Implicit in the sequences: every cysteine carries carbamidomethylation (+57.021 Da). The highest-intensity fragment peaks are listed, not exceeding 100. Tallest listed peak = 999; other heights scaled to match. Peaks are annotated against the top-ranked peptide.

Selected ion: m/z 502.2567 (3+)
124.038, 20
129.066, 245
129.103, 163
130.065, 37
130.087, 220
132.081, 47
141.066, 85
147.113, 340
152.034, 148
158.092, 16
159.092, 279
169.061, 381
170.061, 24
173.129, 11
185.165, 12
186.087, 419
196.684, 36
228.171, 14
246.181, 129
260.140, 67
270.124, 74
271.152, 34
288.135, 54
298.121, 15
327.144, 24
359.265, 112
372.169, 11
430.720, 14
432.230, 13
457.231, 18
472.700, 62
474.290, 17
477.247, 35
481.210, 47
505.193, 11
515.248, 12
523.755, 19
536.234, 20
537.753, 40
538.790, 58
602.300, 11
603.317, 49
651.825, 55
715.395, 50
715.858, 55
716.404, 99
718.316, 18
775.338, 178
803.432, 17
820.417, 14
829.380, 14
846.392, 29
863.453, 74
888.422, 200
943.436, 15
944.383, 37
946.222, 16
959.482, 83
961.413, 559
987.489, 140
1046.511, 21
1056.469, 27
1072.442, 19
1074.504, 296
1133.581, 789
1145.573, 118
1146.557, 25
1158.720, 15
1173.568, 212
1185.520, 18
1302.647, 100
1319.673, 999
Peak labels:
mz,ion
129.103,y1-H2O+
130.087,y1-NH3+
147.113,y1+
158.092,a2+
159.092,Imm-W
169.061,b2-NH3+
186.087,b2+
228.171,y2-H2O+
246.181,y2+
271.152,int(GGR)
359.265,y3+
372.169,b3+
432.230,y7++
457.231,int(WGGR)
474.290,y4+
505.193,int(PYED)
538.790,y9++
651.825,y11-NH3++
715.858,y12-NH3++
863.453,y7+
1302.647,y11-NH3+
1319.673,y11+
Peptide call: GQWGGRPYEDLVK, probability 0.99
Mods: none | Elemental formula: C68H101N19O20 | Monoisotopic mass: 1503.7470 Da | Matched intensity: 45% | Cleavages seen: 8 of 12 | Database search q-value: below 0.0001 | Protein match: Dipeptidyl-peptidase V (SMACR_04565, A0A8S9A5Q7) | Species: Sordaria macrospora | Observed mass: 1503.748 Da | Order not shown by the fragments: G1-Q2, G5-R6, P7-E9

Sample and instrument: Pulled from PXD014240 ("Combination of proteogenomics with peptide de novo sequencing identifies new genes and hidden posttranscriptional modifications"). The biological material was derived from Sordaria macrospora. Conditions of this sample: strain: R19027 (wild type); genotype: wild type; genome: PRJNA391581; material: mycelium; time: 7 days; medium: BMM liquid medium; method: trypsin digestion, pH 8. Cleaved with trypsin.